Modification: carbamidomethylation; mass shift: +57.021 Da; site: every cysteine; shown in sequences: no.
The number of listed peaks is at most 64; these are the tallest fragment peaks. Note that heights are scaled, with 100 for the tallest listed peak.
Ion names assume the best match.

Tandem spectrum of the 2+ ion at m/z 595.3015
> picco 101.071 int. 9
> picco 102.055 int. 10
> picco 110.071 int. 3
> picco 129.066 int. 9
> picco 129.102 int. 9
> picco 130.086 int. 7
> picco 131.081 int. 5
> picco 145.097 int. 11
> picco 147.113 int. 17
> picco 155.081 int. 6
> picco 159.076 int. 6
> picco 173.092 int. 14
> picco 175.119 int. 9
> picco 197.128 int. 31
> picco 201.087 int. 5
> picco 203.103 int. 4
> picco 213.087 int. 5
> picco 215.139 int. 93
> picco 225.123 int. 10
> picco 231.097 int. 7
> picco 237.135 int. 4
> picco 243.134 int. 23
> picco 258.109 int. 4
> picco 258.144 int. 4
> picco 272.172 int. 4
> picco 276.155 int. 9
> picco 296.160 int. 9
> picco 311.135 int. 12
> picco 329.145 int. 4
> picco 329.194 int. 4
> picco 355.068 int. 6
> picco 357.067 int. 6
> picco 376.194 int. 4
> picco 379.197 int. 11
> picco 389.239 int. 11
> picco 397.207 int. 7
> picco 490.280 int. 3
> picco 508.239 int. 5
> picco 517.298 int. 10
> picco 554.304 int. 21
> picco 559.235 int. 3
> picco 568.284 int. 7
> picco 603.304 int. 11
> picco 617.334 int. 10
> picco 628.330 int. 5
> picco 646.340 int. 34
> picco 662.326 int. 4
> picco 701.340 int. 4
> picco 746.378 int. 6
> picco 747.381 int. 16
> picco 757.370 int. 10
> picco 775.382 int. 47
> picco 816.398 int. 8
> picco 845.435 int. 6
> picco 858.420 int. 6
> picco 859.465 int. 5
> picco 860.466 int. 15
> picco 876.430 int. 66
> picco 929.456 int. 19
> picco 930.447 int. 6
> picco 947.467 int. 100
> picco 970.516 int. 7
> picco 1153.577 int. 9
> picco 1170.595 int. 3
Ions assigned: Imm-Q at 101.071, a1 at 102.055, y1-18 at 129.102, y1-17 at 130.086, internal AT-28 at 145.097, y1 at 147.113, internal AT-18 at 155.081, internal AT at 173.092, internal TE-28 at 203.103, internal TE-18 at 213.087, a2 at 215.139, b2-18 at 225.123, internal TE at 231.097, b2 at 243.134, internal EQ at 258.109, y2-18 at 258.144, y2 at 276.155, b3-18 at 296.160, y3 at 389.239, b4-18 at 397.207, y4 at 517.298, y5-18 at 628.330, y5 at 646.340, y6-18 at 757.370, y6 at 775.382, y7-18 at 858.420, y7 at 876.430, y8-18 at 929.456, y8-17 at 930.447, y8 at 947.467
Peptide: EIATEEQLEK
Conf.: 99%
Formula: C50H84N12O21 | Theoretical neutral mass: 1188.5874 Da | Error: +0.9 ppm | Intensity explained: 68% | Bond coverage: 8 of 9 | Precursor neutral mass: 1188.588 Da

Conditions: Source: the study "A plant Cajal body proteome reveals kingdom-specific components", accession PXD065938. In terms of species, the sample is from Nicotiana benthamiana. The sample: material: leaf nuclear fractions and isolated Cajal bodies; extract: fluorescence-activated sorted nuclei and particles, crosslink reversed; method: label-free, Orbitrap Exploris 480, top20 HCD; pooled peak list. The digest was prepared with trypsin. Note that fragments of known charge are reported as if singly charged.